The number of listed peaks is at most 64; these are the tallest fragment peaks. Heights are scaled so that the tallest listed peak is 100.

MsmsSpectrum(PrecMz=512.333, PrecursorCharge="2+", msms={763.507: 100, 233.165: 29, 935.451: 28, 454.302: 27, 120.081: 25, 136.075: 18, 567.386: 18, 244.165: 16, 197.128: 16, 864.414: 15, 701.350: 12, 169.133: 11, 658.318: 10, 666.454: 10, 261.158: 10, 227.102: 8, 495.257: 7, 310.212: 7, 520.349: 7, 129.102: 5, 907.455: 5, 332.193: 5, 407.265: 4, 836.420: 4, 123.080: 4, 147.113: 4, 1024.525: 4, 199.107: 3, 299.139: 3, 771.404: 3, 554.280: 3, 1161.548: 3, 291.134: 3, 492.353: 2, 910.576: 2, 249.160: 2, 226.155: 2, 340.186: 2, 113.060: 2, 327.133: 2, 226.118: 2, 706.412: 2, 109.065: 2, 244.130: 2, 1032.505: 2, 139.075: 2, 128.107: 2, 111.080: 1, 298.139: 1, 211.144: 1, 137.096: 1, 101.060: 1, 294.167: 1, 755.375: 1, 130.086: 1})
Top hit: LFPVIPLPK (confidence 99%)
Modifications: none | Theoretical neutral mass: 1022.6528 Da | Intensity explained: 64% | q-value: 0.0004 | Stretches of unproven order: P6-L7
Annotated peaks:
y1 147.113
y2 244.165
y4 454.302
y5 567.386
y6 666.454
y7 763.507
y8 910.576
b2 261.158
y1-H2O 129.102
y1-NH3 130.086
y2-H2O 226.155
a2 233.165
int(PV-CO) 169.133
int(PV) 197.128
int(IP) 211.144
int(PVI) 310.212
int(PVIP) 407.265
int(PVIPL) 520.349
immonium F 120.081

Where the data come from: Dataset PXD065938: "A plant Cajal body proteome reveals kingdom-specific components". Material from Nicotiana benthamiana was analysed. Sample details: material: leaf nuclear fractions and isolated Cajal bodies; extract: fluorescence-activated sorted nuclei and particles, crosslink reversed; method: label-free, Orbitrap Exploris 480, top20 HCD; pooled peak list. Digested with trypsin. Fragment m/z values are singly charged equivalents where a charge could be assigned, and as recorded otherwise.